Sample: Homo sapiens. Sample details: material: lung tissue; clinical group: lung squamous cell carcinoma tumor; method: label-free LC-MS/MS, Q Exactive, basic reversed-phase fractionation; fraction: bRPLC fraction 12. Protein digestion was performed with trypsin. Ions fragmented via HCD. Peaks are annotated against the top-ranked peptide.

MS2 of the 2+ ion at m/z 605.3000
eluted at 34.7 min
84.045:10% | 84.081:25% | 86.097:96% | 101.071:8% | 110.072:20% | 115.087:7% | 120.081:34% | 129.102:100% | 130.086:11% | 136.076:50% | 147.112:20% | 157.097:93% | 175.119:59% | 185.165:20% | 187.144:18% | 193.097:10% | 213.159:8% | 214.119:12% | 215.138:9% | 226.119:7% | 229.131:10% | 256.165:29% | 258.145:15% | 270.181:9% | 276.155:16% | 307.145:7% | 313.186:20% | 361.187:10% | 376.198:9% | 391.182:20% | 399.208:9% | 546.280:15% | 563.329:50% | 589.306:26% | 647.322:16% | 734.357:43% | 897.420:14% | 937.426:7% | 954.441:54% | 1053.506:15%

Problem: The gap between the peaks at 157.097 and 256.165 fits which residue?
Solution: The step is 99.068; valine (V) has residue mass 99.068 and matches it.

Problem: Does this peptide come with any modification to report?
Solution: Yes (carbamylation on the N-terminus).

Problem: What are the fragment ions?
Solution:
m/z 175.119: y1
m/z 399.208: y3
m/z 546.280: y4
m/z 647.322: y5
m/z 734.357: y6
m/z 897.420: y7
m/z 954.441: y8
m/z 1053.506: y9
m/z 157.097: b1
m/z 256.165: b2
m/z 313.186: b3
m/z 129.102: a1
m/z 86.097: immonium L/I
m/z 110.072: immonium H
m/z 120.081: immonium F
m/z 136.076: immonium Y

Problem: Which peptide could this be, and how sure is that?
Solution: [Carbamyl]-LVGYSTFSHR (fairly high)

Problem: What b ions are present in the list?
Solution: b1, b2 and b3.

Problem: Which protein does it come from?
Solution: Mitochondrial intermediate peptidase (MIPEP, Q99797), residues 295 to 304.